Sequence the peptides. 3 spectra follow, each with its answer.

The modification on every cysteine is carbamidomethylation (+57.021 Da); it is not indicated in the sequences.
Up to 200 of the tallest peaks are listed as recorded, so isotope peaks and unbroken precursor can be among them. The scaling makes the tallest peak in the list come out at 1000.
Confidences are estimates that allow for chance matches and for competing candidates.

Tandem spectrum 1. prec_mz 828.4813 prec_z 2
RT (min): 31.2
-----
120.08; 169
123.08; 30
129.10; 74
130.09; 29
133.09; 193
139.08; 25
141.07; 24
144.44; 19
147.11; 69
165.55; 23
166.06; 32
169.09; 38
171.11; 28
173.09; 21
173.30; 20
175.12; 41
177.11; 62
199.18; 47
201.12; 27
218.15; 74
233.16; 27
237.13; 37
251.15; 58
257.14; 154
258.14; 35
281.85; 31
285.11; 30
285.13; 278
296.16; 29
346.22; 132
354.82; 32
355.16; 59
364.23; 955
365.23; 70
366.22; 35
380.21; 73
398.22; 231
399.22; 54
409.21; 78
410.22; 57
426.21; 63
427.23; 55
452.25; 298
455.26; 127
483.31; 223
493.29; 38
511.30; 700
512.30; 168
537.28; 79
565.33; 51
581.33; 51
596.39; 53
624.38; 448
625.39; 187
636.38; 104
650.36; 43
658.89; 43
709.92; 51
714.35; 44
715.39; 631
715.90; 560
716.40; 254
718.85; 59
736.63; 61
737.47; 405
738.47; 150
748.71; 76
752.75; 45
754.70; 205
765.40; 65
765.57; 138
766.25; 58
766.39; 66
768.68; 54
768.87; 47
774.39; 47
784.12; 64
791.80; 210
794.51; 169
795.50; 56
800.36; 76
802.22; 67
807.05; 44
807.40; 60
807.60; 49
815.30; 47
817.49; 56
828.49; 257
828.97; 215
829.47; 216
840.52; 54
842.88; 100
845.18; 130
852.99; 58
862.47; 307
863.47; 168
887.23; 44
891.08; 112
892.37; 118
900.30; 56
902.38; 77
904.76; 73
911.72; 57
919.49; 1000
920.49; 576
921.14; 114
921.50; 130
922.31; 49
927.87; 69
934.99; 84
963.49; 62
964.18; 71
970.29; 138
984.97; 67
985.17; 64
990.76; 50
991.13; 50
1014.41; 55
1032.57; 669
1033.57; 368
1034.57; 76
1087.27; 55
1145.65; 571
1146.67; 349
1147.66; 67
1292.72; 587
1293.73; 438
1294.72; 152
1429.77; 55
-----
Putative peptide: LLHFLLGPEALSFAK, 0.99
Formula: C81H126N18O19
Backbone bonds with an ion: 11 of 14
Protein: Telomere-associated protein RIF1 (RIF1, Q5UIP0)
Protein positions: 435-449
Matched peaks:
120.08  imm F
129.10  y1-18
130.09  y1-17
147.11  y1
171.11  internal LG
199.18  a2
201.12  y2-17
218.15  y2
251.15  internal LH
257.14  internal HF-28
258.14  internal HF-28 M+1
285.13  internal HF
346.22  b3-18
355.16  internal GPEA
364.23  b3
365.23  b3 M+1
398.22  internal LHF
399.22  internal LHF M+1
452.25  y4
483.31  a4
493.29  b4-18
511.30  b4
512.30  b4 M+1
565.33  y5
596.39  a5
624.38  b5
625.39  b5 M+1
636.38  y6
715.39  y13^2
715.90  y13^2 M+1
716.40  y13^2 M+2
737.47  b6
738.47  b6 M+1
862.47  y8
863.47  y8 M+1
919.49  y9
920.49  y9 M+1
921.50  y9 M+2
1032.57  y10
1033.57  y10 M+1
1034.57  y10 M+2
1145.65  y11
1292.72  y12
1293.73  y12 M+1
1429.77  y13

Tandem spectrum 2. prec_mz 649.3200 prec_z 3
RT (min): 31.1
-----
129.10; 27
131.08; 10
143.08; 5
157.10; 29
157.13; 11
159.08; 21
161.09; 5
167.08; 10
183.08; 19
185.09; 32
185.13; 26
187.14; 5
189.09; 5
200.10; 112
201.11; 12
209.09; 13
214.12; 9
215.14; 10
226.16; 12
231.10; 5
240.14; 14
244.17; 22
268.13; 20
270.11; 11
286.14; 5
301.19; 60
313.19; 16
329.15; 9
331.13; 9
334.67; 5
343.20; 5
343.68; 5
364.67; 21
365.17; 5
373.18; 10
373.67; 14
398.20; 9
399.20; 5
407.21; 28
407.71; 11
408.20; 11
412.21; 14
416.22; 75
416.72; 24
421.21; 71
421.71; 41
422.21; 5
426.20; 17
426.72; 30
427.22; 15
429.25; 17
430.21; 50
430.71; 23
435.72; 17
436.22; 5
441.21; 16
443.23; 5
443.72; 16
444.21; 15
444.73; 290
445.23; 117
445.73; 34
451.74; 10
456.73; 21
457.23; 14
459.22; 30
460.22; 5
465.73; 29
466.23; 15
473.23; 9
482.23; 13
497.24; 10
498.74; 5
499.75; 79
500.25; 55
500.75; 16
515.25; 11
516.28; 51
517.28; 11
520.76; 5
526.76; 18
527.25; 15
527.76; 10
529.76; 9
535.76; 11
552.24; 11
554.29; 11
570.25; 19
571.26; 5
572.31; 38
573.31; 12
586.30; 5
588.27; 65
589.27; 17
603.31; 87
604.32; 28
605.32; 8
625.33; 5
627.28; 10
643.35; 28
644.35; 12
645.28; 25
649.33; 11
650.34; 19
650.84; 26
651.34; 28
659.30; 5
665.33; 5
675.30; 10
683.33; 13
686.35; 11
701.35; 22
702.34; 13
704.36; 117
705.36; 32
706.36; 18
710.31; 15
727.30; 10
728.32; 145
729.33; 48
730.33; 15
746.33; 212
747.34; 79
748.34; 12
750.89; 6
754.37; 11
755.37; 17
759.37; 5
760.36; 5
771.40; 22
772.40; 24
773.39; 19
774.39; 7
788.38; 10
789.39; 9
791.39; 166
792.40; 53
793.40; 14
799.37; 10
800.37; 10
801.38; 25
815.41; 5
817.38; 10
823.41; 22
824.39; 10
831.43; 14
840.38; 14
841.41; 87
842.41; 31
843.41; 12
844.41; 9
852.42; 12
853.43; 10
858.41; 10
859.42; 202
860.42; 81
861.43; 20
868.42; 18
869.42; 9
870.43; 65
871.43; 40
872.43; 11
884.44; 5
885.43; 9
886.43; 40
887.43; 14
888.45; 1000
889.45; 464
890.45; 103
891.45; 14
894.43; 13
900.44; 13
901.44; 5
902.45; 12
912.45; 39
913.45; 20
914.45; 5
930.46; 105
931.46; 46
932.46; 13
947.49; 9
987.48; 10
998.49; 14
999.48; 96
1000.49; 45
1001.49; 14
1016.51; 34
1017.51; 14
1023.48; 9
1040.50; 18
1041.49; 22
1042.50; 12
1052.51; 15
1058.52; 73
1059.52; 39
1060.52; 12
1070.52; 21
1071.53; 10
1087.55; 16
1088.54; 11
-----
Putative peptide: ASEKGDGTLAQPSTSSQGPK, 0.90
Formula: C79H132N24O33
Backbone bonds with an ion: 16 of 19
Protein: Myosin light chain kinase 2, skeletal/cardiac muscle (MYLK2, Q9H1R3)
Protein positions: 58-77
Matched peaks:
129.10  y1-18
131.08  a2
157.10  internal PS-28
157.13  internal LA-28
159.08  b2
161.09  internal ST-28
167.08  internal PS-18
185.09  internal PS
185.13  internal LA
187.14  internal TL-28
189.09  internal ST
200.10  internal AQ
201.11  internal AQ M+1
215.14  internal TL
226.16  y2-18
244.17  y2
268.13  internal PST-18
270.11  b3-18
286.14  internal PST
301.19  y3
313.19  internal LAQ
331.13  internal GDGT
343.20  internal GTLA
343.68  y7-18^2
364.67  b8-18^2
365.17  b8-18^2 M+1
373.18  internal PSTS
373.67  b8^2
398.20  b4-18
416.22  b4
421.21  b9-18^2
421.71  b9-18^2 M+1
422.21  b9-18^2 M+2
429.25  y4
430.21  b9^2
430.71  b9^2 M+1
435.72  y9-18^2
436.22  y9-18^2 M+1
444.73  y9^2
445.23  y9^2 M+1
445.73  y9^2 M+2
456.73  b10-18^2
457.23  b10-18^2 M+1
465.73  b10^2
466.23  b10^2 M+1
473.23  b5
499.75  y10-18^2
500.25  y10-18^2 M+1
500.75  y10-18^2 M+2
516.28  y5
517.28  y5 M+1
520.76  b11-18^2
529.76  b11^2
535.76  y11-17^2
570.25  b6-18
571.26  b6-18 M+1
588.27  b6
589.27  b6 M+1
603.31  y6
604.32  y6 M+1
605.32  y6 M+2
627.28  b7-18
645.28  b7
651.34  y13^2
686.35  y7-18
704.36  y7
705.36  y7 M+1
706.36  y7 M+2
728.32  b8-18
729.33  b8-18 M+1
730.33  b8-18 M+2
746.33  b8
747.34  b8 M+1
748.34  b8 M+2
773.39  y8-18
774.39  y8-18 M+1
791.39  y8
792.40  y8 M+1
793.40  y8 M+2
831.43  a9
841.41  b9-18
842.41  b9-18 M+1
843.41  b9-18 M+2
859.42  b9
860.42  b9 M+1
861.43  b9 M+2
870.43  y9-18
871.43  y9-18 M+1
872.43  y9-18 M+2
888.45  y9
889.45  y9 M+1
890.45  y9 M+2
891.45  y9 M+3
912.45  b10-18
913.45  b10-18 M+1
930.46  b10
931.46  b10 M+1
932.46  b10 M+2
998.49  y10-18
999.48  y10-17
1000.49  y10-17 M+1
1001.49  y10-17 M+2
1016.51  y10
1017.51  y10 M+1
1040.50  b11-18
1041.49  b11-17
1042.50  b11-17 M+1
1058.52  b11
1059.52  b11 M+1
1060.52  b11 M+2
1070.52  y11-17
1087.55  y11

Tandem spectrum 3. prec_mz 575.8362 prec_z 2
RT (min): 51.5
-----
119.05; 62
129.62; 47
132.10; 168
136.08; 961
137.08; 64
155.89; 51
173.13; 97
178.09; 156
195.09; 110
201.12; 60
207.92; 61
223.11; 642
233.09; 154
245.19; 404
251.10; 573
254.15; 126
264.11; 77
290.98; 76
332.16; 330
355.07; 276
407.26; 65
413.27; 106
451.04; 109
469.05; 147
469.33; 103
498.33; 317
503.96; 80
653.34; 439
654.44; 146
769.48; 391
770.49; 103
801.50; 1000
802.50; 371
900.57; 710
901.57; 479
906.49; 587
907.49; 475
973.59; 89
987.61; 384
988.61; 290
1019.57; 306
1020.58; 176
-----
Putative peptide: YSVFRPGVLL, 0.99
Formula: C56H87N13O13
Backbone bonds with an ion: 7 of 9
Protein: Protein HTATIP2 (HTATIP2, Q9BUP3)
Protein positions: 162-171
Matched peaks:
132.10  y1
136.08  imm Y
137.08  imm Y M+1
223.11  a2
233.09  b2-18
245.19  y2
251.10  b2
254.15  internal PGV
332.16  b3-18
498.33  y5
653.34  b5
654.44  y6
801.50  y7
802.50  y7 M+1
900.57  y8
901.57  y8 M+1
906.49  b8
907.49  b8 M+1
987.61  y9
988.61  y9 M+1
1019.57  b9

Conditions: Species: Homo sapiens. Peptide fragmentation: HCD.